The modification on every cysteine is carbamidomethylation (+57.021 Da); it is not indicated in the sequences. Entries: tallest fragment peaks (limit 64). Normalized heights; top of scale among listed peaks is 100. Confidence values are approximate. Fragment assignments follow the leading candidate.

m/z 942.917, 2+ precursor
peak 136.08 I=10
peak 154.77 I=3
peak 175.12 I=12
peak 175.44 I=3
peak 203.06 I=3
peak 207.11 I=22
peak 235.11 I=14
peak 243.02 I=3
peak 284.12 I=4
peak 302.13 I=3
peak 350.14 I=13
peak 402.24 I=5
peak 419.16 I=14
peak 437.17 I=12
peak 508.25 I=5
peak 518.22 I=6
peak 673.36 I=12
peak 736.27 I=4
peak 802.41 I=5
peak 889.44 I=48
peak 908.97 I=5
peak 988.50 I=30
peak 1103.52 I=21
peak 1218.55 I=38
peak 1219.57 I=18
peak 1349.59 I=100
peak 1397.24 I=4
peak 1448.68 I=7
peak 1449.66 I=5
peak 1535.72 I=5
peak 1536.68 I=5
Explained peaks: [(175.12, "y1+"), (402.24, "y3+"), (673.36, "y6+"), (802.41, "y7+"), (889.44, "y8+"), (988.50, "y9+"), (1103.52, "y10+"), (1218.55, "y11+"), (1349.59, "y12+"), (1448.68, "y13+"), (1535.72, "y14+"), (235.11, "b2+"), (350.14, "b3+"), (437.17, "b4+"), (419.16, "b4-H2O+"), (518.22, "b5-H2O+"), (207.11, "a2+"), (203.06, "internal-DS"), (284.12, "internal-DSV-H2O"), (302.13, "internal-DSV"), (136.08, "Y immonium")]
Best match: AYDSVMDDVSEAAEQVR
P(correct): 0.99
Modifications: none | Monoisotopic mass: 1883.8207 Da | Matched intensity: 88% | Protein match: Uncharacterized protein LOC113494126 isoform X1 (LOC113494126, A0A7E5VIJ3) | Position in protein: 6843-6859 | Protein's organism: Trichoplusia ni | Precursor neutral mass: 1883.819 Da

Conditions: Species listed for the study: Spodoptera frugiperda and Trichoplusia ni. The sample: strain: High Five; material: cells; extract: tryptic peptides, high pH reversed-phase prefractionated; method: MaxQuant Andromeda peak list, HCD FTMS. Proteins were proteolysed with trypsin. Fragment m/z values are singly charged equivalents where a charge could be assigned, and as recorded otherwise.